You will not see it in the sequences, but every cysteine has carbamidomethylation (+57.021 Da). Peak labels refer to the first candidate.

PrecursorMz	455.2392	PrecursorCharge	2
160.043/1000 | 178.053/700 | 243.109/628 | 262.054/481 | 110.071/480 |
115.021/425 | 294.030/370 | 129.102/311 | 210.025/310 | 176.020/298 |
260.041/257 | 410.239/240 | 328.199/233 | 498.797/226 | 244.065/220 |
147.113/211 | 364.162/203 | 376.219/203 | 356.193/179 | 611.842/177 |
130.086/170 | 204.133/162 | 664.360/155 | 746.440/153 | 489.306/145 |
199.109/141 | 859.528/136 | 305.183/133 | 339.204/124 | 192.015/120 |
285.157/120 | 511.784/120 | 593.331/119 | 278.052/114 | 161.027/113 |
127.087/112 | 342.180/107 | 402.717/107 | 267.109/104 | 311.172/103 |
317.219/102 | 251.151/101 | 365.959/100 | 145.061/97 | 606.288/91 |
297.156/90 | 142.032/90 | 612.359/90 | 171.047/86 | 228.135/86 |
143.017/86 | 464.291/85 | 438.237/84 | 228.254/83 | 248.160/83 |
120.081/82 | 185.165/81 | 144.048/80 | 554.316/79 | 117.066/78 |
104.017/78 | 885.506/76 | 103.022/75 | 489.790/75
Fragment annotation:
m/z 147.11: y1+
m/z 204.13: y2+
m/z 317.22: y3+
m/z 464.29: y4+
m/z 593.33: y5+
m/z 664.36: y6+
m/z 145.06: b2+
m/z 129.10: y1-H2O+
m/z 130.09: y1-NH3+
m/z 402.72: y8-H2O++
m/z 117.07: a2+
m/z 120.08: imm F
Top candidate: SGTAEFLGK
Confidence: 0.90
Modified residues: none
Theoretical neutral mass: 908.4603 Da
Mass error: +3.8 ppm
Cleavages seen: 7 of 8
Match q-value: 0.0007
Measured neutral mass: 908.464 Da

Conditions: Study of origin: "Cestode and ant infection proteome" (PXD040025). This one is from Temnothorax nylanderi. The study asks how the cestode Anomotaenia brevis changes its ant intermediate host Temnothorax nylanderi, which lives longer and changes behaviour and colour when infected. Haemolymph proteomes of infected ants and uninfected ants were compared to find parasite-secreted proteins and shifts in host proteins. Proteins were proteolysed with trypsin. Spectra were recorded on Q Exactive HF using HCD fragmentation.